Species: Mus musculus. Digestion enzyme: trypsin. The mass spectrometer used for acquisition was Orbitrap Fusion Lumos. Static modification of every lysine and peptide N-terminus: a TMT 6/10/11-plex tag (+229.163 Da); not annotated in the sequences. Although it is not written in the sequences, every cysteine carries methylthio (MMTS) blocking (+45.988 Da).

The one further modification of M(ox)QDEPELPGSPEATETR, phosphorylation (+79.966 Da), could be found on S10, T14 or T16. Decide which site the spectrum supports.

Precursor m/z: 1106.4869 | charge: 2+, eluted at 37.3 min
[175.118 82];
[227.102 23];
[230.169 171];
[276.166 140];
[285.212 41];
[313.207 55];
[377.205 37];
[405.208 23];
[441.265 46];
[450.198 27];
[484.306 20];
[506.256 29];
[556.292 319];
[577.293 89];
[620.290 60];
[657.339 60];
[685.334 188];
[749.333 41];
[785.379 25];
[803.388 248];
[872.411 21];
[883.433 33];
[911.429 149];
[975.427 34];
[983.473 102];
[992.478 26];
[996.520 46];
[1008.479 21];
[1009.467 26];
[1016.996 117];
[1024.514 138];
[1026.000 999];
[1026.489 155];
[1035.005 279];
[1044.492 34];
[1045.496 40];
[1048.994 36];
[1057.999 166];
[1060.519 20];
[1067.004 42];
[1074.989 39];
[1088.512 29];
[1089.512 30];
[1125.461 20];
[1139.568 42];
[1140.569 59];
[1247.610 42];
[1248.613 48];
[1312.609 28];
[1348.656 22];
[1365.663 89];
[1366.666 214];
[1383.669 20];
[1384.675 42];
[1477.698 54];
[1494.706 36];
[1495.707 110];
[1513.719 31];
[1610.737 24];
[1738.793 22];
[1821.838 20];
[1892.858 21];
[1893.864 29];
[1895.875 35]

Site: S10. Peptide: M(ox)QDEPELPGS(ph)PEATETR. The fragment evidence, y4 at 506.256, y5 at 577.293 and y7 at 803.388, agrees with S10 but not with T14. S10, not T16, is consistent with y2 at 276.166, y5 at 577.293 and y7 at 803.388.

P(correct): 0.99
Marked peaks:
y1: 175.118
intact tag: 230.169
y2: 276.166
b1: 377.205
y3: 405.208
b2-CH4SO: 441.265
y4: 506.256
b3-CH4SO: 556.292
y5: 577.293
b3: 620.290
b4-CH4SO: 685.334
b4: 749.333
y7-H2O: 785.379
y7: 803.388
y8-H3PO4: 872.411
b6-CH4SO: 911.429
b6: 975.427
b7-CH4SO: 1024.514
y10-H3PO4: 1026.489
a7: 1060.519
b7: 1088.512
b7 13C: 1089.512
y11-H3PO4: 1139.568
y11-H3PO4 13C: 1140.569
y13-H3PO4: 1365.663
y14-H3PO4: 1494.706